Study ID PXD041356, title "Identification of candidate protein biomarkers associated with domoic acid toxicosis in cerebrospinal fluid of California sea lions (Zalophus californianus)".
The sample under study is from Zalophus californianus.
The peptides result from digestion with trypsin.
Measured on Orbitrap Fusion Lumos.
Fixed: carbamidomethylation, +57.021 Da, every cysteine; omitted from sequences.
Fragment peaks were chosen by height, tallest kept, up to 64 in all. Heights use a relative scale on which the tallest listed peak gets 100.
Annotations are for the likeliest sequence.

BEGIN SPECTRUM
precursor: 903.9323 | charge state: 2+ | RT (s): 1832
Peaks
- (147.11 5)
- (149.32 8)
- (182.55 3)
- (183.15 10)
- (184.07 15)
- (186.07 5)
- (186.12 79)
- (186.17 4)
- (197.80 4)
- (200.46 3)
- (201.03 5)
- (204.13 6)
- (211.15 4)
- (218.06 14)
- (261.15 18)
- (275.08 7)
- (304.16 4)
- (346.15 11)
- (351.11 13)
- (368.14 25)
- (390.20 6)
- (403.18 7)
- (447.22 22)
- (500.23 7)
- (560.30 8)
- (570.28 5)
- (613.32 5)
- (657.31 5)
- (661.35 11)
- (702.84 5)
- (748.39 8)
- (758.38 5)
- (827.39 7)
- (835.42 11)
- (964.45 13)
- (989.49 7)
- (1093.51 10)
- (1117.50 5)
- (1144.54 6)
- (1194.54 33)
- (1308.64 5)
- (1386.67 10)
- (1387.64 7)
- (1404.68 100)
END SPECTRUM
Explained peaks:
mz,ion
147.11,y1 +K
204.13,y2 +G
261.15,y3 +G
390.20,y4 +E
447.22,y5 +G
560.30,y6 +L
661.35,y7 +T
748.39,y8 +S
835.42,y9 +S
964.45,y10 +E
1093.51,y11 +E
1194.54,y12 +T
1404.68,y14 +PI
702.84,y14²⁺
218.06,b2 +GC
275.08,b3 +G
403.18,b4 +K
500.23,b5 +P
613.32,b6 +I
186.12,y2-H2O
1386.67,y14-H2O
1387.64,y14-NH3
758.38,y15-NH3²⁺
183.15,internal PI-CO
211.15,internal PI
346.15,internal CGK
570.28,internal PITEE
657.31,internal PITEES
Peptide matches:
  GCGKPITEESSTLGEGGK | 0.99
Modified residues: only the fixed ones
Molecular formula: C73H123N21O30S
Error: +1.9 ppm
Cleavages seen: 16 of 17
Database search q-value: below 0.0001
Protein match: Neural cell adhesion molecule L1-like protein (CHL1, A0A6J2CCV9)
Protein positions: 1016-1033
Taxon: Zalophus californianus
Observed mass: 1805.850 Da
Residues the ladder does not order: G1-C2